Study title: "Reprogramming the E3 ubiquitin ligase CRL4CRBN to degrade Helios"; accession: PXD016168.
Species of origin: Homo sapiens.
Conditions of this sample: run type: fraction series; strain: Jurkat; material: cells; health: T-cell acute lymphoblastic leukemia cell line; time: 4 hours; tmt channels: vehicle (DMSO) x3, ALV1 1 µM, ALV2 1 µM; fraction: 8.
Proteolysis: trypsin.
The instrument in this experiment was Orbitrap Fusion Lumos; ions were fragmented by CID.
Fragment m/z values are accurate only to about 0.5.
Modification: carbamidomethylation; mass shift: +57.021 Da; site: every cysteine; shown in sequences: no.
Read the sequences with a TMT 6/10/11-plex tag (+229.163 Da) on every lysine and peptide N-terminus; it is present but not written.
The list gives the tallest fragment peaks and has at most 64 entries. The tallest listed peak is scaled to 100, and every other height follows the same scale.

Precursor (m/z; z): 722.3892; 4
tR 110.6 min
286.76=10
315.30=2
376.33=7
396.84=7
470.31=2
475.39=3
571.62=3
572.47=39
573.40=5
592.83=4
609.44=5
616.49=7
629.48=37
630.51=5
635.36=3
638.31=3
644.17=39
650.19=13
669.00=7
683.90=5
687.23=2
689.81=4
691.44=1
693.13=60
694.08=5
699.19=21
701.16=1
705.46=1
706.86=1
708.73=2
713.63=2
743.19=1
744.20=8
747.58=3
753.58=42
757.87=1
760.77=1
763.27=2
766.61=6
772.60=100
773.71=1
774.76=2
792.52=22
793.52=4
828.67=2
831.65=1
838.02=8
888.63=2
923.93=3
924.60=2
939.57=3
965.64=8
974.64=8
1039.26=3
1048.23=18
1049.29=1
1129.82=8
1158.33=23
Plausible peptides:
* QLTLQHHMGSADLNATFYGPVK, 99%
Modified residues: only the fixed ones
Molecular formula: C124[13C]8H206N32[15N]2O36S
Theoretical neutral mass: 2885.5264 Da
Precursor error: +0.5 ppm
Cleavages seen: 9 of 21
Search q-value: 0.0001
Residues whose order the peaks leave open: Q1-G9, S10-N14
Fragment annotation: y(3)++ or b(3)++ = 286.76, y(4)++ = 315.30, y(1) = 376.33, y(5)++ = 396.84, y(6)++ = 470.31, y(2) = 475.39, y(3) = 572.47, y(3) M+1 = 573.40, y(4) = 629.48, y(4) M+1 = 630.51, b(9)++ = 638.31, b(16)+++ = 650.19, b(17)+++ = 699.19, b(18)+++ = 753.58, y(19)+++ or b(19)+++ = 772.60, y(5) = 792.52, y(5) M+1 = 793.52, b(14)++ = 888.63, b(15)++ = 923.93, y(6) = 939.57, b(16)-H2O++ = 965.64, b(16)++ = 974.64, b(17)-H2O++ = 1039.26, b(17)++ = 1048.23, b(18)++ = 1129.82, y(19)++ or b(19)++ = 1158.33